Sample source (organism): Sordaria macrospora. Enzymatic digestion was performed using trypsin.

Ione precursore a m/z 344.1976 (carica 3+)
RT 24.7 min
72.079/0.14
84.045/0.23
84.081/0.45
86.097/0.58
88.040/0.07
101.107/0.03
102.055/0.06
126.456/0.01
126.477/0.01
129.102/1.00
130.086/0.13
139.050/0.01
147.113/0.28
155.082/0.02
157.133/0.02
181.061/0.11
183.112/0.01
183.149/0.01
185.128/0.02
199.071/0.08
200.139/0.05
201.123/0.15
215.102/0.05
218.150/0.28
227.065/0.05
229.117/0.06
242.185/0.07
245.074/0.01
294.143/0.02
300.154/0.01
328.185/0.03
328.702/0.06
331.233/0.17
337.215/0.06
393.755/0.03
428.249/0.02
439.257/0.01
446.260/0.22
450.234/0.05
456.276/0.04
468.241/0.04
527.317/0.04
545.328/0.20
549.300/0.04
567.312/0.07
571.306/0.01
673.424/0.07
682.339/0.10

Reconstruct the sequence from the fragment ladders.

A precursor at m/z 344.1976 with charge 3+ means a neutral mass of 1029.571 Da.

Reading the y ions from the C-terminus, with water plus a proton (19.018) as the start:
y1 147.113: +128.095 = K
y2 218.150: +71.037 = A
y3 331.233: +113.083 = L/I
y4 446.260: +115.027 = D
y5 545.328: +99.068 = V
y6 673.424: +128.096 = K
MH+ - last y ion: 357.15 = a gap (residues unknown)

These singly charged ions give only part of the sequence: (357.15 Da)KVDLAK. Mass does not tell L from I, so L stands for either.

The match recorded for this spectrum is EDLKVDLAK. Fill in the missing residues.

EDL accounts for the 357.15 gap (calc. 357.154).
The whole peptide comes to 1029.571 Da, against 1029.571 measured.

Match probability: 0.99
Annotated peaks: 72.08 is immonium V; 84.05 is immonium E-H2O; 84.08 is immonium K-NH3; 86.10 is immonium L/I; 88.04 is immonium D; 101.11 is immonium K; 102.06 is a1; 129.10 is y1-H2O; 130.09 is y1-NH3; 147.11 is y1; 157.13 is int LA-CO; 185.13 is int LA; 200.14 is y2-H2O; 201.12 is y2-NH3; 215.10 is int VD; 218.15 is y2; 227.07 is b2-H2O; 229.12 is int DL; 242.19 is int LK; 245.07 is b2; 300.15 is int DLA; 328.19 is int VDL; 328.70 is y6-NH3²⁺; 331.23 is y3; 337.22 is y6²⁺; 393.76 is y7²⁺; 428.25 is y4-H2O; 446.26 is y4; 468.24 is b4-H2O; 527.32 is y5-H2O; 545.33 is y5; 567.31 is b5-H2O; 673.42 is y6; 682.34 is b6-H2O